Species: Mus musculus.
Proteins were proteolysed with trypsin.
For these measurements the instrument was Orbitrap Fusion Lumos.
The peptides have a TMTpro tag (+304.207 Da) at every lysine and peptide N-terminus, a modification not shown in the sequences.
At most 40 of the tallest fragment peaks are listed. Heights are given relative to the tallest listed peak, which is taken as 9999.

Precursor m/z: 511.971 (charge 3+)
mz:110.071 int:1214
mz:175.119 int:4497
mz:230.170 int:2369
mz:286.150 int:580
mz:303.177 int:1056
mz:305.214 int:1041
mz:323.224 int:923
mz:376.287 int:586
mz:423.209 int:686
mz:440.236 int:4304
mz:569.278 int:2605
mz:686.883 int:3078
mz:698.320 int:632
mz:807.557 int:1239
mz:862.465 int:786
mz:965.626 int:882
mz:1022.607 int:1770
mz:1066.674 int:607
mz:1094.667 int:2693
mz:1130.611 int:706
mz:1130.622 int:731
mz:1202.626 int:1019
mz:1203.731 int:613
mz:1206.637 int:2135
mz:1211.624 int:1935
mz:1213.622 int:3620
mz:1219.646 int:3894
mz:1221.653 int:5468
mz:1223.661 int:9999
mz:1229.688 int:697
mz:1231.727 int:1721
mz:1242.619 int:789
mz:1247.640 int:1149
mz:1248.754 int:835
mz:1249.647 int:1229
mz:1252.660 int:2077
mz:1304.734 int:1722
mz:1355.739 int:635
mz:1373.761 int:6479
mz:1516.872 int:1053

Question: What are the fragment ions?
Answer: 175.119: y1, 303.177: y2, 440.236: y3, 569.278: y4, 698.320: y5, 1130.622: y6, 965.626: b3, 1094.667: b4, 1231.727: b5, 286.150: y2-NH3, 423.209: y3-NH3, 376.287: a1, 1066.674: a4, 1203.731: a5, 110.071: immonium H, 305.214: cleaved tag

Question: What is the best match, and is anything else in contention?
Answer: VKEEHQR, probability 99%

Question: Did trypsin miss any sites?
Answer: No cut occurred after K2, so the count is 1.

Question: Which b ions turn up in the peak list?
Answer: b3, b4 and b5.

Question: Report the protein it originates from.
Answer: NADH dehydrogenase (Ubiquinone) flavoprotein 3 (Ndufv3, Q91WP8), residues 262 to 268.

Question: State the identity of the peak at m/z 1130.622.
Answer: m/z 1130.622: y6, the last 6 residues (KEEHQR), charge 1+.